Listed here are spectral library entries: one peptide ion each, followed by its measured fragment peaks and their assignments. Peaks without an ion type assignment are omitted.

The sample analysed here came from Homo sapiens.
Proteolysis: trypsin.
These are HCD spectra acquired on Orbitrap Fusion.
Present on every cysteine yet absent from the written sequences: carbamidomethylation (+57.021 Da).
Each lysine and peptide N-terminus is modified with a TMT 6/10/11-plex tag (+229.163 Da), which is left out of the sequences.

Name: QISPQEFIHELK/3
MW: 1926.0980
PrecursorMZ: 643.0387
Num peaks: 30
120.080 67 Imm-F
226.118 26 int(PQ)
230.169 50 whole tag
239.114 10 int(HE-CO)
249.098 6 int(HE-H2O)
251.149 6 int(IH)
267.108 20 int(HE)
330.231 7 a1
355.160 21 int(PQE)
358.227 30 b1
362.181 6 int(IHE-H2O)
376.274 54 y1
378.233 44 y4^2
380.189 7 int(IHE)
471.311 32 b2
489.358 77 y2
530.350 6 a3
540.334 12 b3-H2O
558.343 100 b3
600.394 9 y3-H2O
618.400 77 y3
755.459 71 y4
783.453 28 b5
868.542 14 y5
912.497 68 b6
1015.601 6 y6
1031.572 13 a7
1059.565 44 b7
1144.653 5 y7
1172.643 16 b8
Probability correct: 99%

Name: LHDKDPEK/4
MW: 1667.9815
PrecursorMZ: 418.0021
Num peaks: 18
230.170 100 whole tag
240.660 42 b2^2
292.685 7 y3-H2O^2
298.173 31 b3^2
301.689 12 y3^2
315.259 9 a1
318.203 11 b4^3
343.253 31 b1
356.546 59 b5^3
376.275 57 y1
476.798 5 b4^2
480.315 7 b2
487.310 9 y2-H2O
505.317 27 y2
534.315 19 b5^2
588.321 13 int(DKD)
595.341 8 b3
602.369 38 y3
Probability correct: 99%

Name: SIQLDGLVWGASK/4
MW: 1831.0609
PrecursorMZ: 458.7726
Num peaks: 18
159.091 92 Imm-W
229.118 9 int(LD)
230.169 43 whole tag
286.140 38 int(LDG)
289.207 12 a1
317.201 56 b1
376.275 55 y1
402.291 25 a2
430.284 96 b2
463.307 100 y2
534.346 25 y3
558.345 90 b3
573.354 14 y4-H2O
591.365 76 y4
777.447 34 y5
826.451 12 b6-NH3
843.473 41 b6
956.560 16 b7
Probability correct: 99%

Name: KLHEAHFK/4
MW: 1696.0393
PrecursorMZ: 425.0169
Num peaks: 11
120.080 30 Imm-F
230.170 83 whole tag
330.705 24 y3^2
350.761 14 b2^2
376.275 87 y1
410.281 14 b3-H2O^2
419.289 62 b3^2
483.810 100 b4^2
505.330 21 y2-H2O
519.328 45 b5^2
523.343 89 y2
Probability correct: 99%

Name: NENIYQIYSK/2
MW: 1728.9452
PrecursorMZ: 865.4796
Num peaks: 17
136.075 18 Imm-Y
230.169 100 whole tag
344.213 12 b1
376.275 30 y1
463.308 10 y2
473.253 9 b2
587.295 18 b3
626.375 13 y3
672.385 11 a4
700.382 10 b4
739.451 8 y4
850.478 5 y5-NH3
856.959 7 precursor-NH3^2
863.444 9 b5
867.518 6 y5
991.502 16 b6
1030.578 10 y6
Probability correct: 99%

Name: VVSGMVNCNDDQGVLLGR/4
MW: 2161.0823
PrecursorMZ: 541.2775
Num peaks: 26
133.043 12 Imm-C(cam)
158.092 13 y1-NH3
175.119 23 y1
215.114 15 y2-NH3
230.170 16 whole tag
232.140 42 y2
275.082 18 int(NC)
301.242 7 a1
328.198 9 y3-NH3
329.238 27 b1
345.223 48 y3
428.306 20 b2
458.307 100 y4
515.340 17 b3
544.365 7 a4
554.350 10 b4-H2O
557.376 15 y5
572.359 94 b4
614.396 39 y6
675.407 34 a5
703.400 91 b5
725.429 11 y7-NH3
742.458 11 y7
802.469 26 b6
916.513 12 b7
972.512 6 y9
Probability correct: 99%